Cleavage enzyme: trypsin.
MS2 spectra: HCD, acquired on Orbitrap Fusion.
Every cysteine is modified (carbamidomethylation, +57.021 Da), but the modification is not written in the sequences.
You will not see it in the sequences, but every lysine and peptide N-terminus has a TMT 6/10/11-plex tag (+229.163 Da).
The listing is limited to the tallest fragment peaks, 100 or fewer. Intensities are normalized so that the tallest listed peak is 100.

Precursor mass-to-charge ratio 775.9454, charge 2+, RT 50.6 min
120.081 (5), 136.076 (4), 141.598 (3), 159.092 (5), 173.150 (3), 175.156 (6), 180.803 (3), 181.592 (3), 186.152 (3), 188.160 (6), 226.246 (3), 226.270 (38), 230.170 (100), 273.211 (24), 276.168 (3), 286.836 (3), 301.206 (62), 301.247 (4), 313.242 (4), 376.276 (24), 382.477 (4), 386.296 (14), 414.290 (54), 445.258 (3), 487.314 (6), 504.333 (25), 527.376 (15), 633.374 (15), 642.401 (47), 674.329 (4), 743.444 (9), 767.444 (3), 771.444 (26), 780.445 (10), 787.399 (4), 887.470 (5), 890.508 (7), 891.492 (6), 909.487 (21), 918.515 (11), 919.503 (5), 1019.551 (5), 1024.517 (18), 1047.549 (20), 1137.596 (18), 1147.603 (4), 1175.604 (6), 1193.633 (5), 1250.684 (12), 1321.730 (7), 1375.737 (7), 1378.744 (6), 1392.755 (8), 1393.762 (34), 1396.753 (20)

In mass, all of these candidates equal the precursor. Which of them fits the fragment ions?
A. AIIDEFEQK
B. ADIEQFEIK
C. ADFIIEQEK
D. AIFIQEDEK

(A)
Ion matches (b and y): 16 for A, 4 for B, 6 for C and 6 for D.

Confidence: 0.99
What each peak is: y1 (376.28) | y2 (504.33) | y3 (633.37) | y4 (780.45) | y5 (909.49) | y6 (1024.52) | y7 (1137.60) | y8 (1250.68) | b1 (301.21) | b2 (414.29) | b3 (527.38) | b4 (642.40) | b5 (771.44) | b6 (918.52) | b7 (1047.55) | b8 (1175.60) | y2-NH3 (487.31) | a1 (273.21) | a2 (386.30) | a5 (743.44) | immonium F (120.08) | cleaved tag (230.17)